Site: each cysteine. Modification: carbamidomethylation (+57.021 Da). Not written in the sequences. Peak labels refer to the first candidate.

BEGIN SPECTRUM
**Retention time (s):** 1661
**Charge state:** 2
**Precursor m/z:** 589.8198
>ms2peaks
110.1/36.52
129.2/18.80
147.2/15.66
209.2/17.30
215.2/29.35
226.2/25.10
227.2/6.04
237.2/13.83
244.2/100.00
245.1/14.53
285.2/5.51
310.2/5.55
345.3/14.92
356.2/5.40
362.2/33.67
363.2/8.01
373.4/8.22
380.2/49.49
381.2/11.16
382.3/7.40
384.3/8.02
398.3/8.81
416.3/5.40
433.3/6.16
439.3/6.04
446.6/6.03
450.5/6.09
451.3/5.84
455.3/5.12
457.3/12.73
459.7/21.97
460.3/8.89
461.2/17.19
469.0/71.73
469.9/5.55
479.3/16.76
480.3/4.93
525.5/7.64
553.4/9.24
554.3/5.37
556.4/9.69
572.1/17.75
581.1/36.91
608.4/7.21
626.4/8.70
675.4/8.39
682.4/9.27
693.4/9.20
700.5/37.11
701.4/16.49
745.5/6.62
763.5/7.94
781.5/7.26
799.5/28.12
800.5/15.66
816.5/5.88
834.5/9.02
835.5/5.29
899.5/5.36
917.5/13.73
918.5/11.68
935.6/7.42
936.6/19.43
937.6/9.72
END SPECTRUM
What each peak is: 147.2 (y(1)), 244.2 (y(2)), 345.3 (y(3)), 416.3 (y(4)), 553.4 (y(5)), 700.5 (y(6)), 799.5 (y(7)), 936.6 (y(8)), 469.0 (y(8) 2+), 525.5 (y(9) 2+), 380.2 (b(3)), 479.3 (b(4)), 626.4 (b(5)), 763.5 (b(6)), 834.5 (b(7)), 935.6 (b(8)), 129.2 (y(1)-H2O), 226.2 (y(2)-H2O), 398.3 (y(4)-H2O), 682.4 (y(6)-H2O), 781.5 (y(7)-H2O), 362.2 (b(3)-H2O), 608.4 (b(5)-H2O), 745.5 (b(6)-H2O), 816.5 (b(7)-H2O), 917.5 (b(8)-H2O), 215.2 (a(2)), 581.1 (prec-H2O 2+), 110.1 (imm(H)), 363.2 (b(3)-H2O M+1), 381.2 (b(3) M+1), 480.3 (b(4) M+1), 701.4 (y(6) M+1), 800.5 (y(7) M+1), 835.5 (b(7) M+1), 937.6 (y(8) M+1)
Proposed sequence: EIHVFHATPK (0.99)
Mods: none | Monoisotopic mass: 1177.6244 Da | Bonds covered: 9 of 9 | Organism: Trypanosoma brucei | Precursor neutral mass: 1177.625 Da | Order taken from the database: none

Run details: organism=Trypanosoma brucei. Proteolysis was carried out with trypsin. Instrument used: Orbitrap Fusion Lumos. Fragmentation used: HCD. The fragment scans are low resolution (about ±0.5 m/z).